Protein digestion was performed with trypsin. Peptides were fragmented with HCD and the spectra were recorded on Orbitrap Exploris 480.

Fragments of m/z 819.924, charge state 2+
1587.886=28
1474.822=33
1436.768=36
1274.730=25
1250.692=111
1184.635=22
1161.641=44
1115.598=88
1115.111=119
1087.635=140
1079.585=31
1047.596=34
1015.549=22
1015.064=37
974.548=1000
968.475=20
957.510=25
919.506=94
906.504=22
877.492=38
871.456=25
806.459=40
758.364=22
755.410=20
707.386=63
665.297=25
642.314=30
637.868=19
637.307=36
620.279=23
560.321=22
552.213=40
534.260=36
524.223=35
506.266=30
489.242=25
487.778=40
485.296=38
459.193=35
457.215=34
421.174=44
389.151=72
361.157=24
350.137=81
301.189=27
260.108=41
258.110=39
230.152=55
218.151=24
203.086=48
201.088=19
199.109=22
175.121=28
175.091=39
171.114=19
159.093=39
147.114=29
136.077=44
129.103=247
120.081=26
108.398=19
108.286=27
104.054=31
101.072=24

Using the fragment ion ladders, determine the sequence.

At charge 2+, a precursor m/z of 819.924 gives a neutral mass of 1637.833 Da.

y series, C-terminal residue first, counted from water plus a proton (19.018):
y1 175.121: +156.103 = R
y ion 560.321: +385.200 = a gap that this step does not resolve
y ion 707.386: +147.065 = F
y ion 806.459: +99.073 = V
y ion 877.492: +71.033 = A
y ion 974.548: +97.056 = P
y ion 1087.635: +113.087 = L/I
y ion 1250.692: +163.057 = Y
y ion 1436.768: +186.076 = tentatively W, or A + D, or E + G, order unknown
What remains between the final y ion and the whole peptide (MH+)? 202.07 = tentatively A + M, or C + V, or D + S, order unknown

Starting from a proton (1.007), the b series reads from the N-terminus:
b2 203.086: +202.079 = tentatively A + M, or C + V, or D + S, or T + T, order unknown
b3 260.108: +57.022 = G
b4 389.151: +129.043 = E
b5 552.213: +163.062 = Y
b6 665.297: +113.084 = L/I

Putting the steps together: <gap 202.079>GEYLPAVF<gap 385.200>R. This is not a full sequence. Leu and Ile weigh the same, so both are written L.

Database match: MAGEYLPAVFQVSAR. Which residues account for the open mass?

- MA: calculated 202.078, observed 202.079
- QVSA: calculated 385.196, observed 385.200
The peptide's calculated mass is 1637.824 Da.

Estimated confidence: 99%
Fragment matches: 175.121 -> y1, 560.321 -> y5, 707.386 -> y6, 806.459 -> y7, 877.492 -> y8, 974.548 -> y9, 487.778 -> y9++, 1087.635 -> y10, 1250.692 -> y11, 1436.768 -> y13, 203.086 -> b2, 260.108 -> b3, 389.151 -> b4, 552.213 -> b5, 665.297 -> b6, 957.510 -> y9-NH3, 175.091 -> a2, 361.157 -> a4, 524.223 -> a5, 637.307 -> a6, 171.114 -> int AV, 258.110 -> int AGE, 350.137 -> int GEY, 421.174 -> int AGEY, 101.072 -> imm Q, 104.054 -> imm M, 120.081 -> imm F, 136.077 -> imm Y
Likely interfering peptide: TKAEAEQIIAELNKGANFAQLAK, 3+, precursor 820.12. Ions: 147.114 -> y1, 218.151 -> y2, 230.152 -> b2, 301.189 -> b3, 871.456 -> b8, 919.506 -> y9, 1047.596 -> y10, 1161.641 -> y11, 1274.730 -> y12, 1587.886 -> y15